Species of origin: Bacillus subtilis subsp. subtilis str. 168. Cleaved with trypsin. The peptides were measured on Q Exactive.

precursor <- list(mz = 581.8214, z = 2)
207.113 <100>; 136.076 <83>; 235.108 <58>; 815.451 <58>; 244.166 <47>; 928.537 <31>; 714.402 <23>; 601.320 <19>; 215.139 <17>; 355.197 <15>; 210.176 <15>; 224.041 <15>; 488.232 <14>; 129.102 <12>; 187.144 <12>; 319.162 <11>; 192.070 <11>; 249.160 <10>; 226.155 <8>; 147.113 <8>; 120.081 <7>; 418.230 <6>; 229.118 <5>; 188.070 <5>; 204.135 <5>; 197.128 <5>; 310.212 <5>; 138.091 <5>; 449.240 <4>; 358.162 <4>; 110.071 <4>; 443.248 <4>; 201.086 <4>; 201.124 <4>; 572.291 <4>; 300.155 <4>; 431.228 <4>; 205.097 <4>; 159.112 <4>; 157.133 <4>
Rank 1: AYITLLDEPK
Probability correct: 99%
Precursor error: +0.1 ppm | Matched intensity: 81% | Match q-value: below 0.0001 | Protein match: Tryptophan--tRNA ligase (trpS, P21656) | Residues: 203-212
Annotated peaks: 129.102 is y1-18, 136.076 is imm Y, 147.113 is y1, 187.144 is internal IT-28, 197.128 is internal IT-18, 201.124 is internal LD-28, 207.113 is a2, 215.139 is internal IT, 226.155 is y2-18, 229.118 is internal LD, 235.108 is b2, 244.166 is y2, 355.197 is y3-18, 358.162 is internal LDE, 431.228 is b4-18, 443.248 is internal TLLD, 449.240 is b4, 488.232 is y4, 601.320 is y5, 714.402 is y6, 815.451 is y7, 928.537 is y8